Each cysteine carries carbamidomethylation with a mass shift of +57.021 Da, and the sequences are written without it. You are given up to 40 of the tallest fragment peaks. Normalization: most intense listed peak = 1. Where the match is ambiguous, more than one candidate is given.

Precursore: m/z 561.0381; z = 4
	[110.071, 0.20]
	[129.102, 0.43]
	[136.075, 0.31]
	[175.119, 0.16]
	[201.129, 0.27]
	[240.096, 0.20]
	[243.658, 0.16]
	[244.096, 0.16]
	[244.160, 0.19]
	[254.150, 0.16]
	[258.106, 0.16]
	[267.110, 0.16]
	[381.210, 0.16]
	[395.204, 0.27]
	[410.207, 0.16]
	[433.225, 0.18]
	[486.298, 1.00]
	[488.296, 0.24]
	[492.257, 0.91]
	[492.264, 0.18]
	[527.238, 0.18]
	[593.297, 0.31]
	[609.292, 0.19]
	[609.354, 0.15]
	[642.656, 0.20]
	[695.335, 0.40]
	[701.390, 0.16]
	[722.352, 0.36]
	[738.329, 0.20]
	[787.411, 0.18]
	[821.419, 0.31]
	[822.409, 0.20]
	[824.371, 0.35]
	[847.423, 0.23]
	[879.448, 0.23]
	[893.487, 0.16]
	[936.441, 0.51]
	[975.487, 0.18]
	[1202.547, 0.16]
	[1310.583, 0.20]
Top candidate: EAVQQLEIKEHDVETPYGR, probability 90%
Mods: none
Formula: C97H153N27O34
Calculated mass: 2240.1073 Da
Precursor mass error: +7.1 ppm
Bonds covered: 8 of 18
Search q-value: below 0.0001
Precursor neutral mass: 2240.123 Da
Residues whose order the peaks leave open: E1-K9, E10-H11, Y17-G18
Fragment assignments:
  110.071 imm(H)
  136.075 imm(Y)
  175.119 y1
  395.204 y3
  410.207 b4-H2O
  492.257 y4
  593.297 y5
  722.352 y6
  821.419 y7
  893.487 b8-H2O
  936.441 y8
  1202.547 y10

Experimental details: Sample organism: Cyprinus carpio. Recorded for this sample: material: skin mucus; treatment: Ichthyophthirius multifiliis exposure by cohabitation; time: 9 days post-exposure; group: exposed 9 days. The protein sample was treated with trypsin for digestion. For these measurements the instrument was TripleTOF 5600.